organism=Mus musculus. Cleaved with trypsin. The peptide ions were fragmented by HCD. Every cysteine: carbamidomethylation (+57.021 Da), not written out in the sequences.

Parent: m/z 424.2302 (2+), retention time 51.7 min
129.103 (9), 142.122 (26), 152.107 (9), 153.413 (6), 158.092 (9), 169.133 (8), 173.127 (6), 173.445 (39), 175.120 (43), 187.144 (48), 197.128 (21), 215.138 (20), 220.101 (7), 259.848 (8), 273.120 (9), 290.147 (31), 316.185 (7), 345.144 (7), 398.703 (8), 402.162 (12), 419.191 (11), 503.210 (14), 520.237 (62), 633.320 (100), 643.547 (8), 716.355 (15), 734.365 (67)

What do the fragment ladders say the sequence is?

The neutral mass calculated from the precursor m/z 424.2302 and charge 2+ is 846.446 Da.

y ladder, starting at 19.018 for water plus a proton, read from the C-terminus:
y1 175.120: +156.102 = R
y2 290.147: +115.027 = D
y3 419.191: +129.044 = E
y4 520.237: +101.046 = T
y5 633.320: +113.083 = L/I
y6 734.365: +101.045 = T
Difference between MH+ and the last y ion: 113.09 = L/I

The matching peptide is LTLTEDR; 846.445 Da is its calculated mass. The steps do not tell L from I, so the letters chosen there are not shown by the ladders.

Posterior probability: 0.99
Assignments:
ion	m/z
y1-NH3	158.092
y1	175.120
a2	187.144
b2-H2O	197.128
b2	215.138
y2-NH3	273.120
y2	290.147
TLT internal	316.185
y3-NH3	402.162
y3	419.191
y4-NH3	503.210
y4	520.237
y5	633.320
y6-H2O	716.355
y6	734.365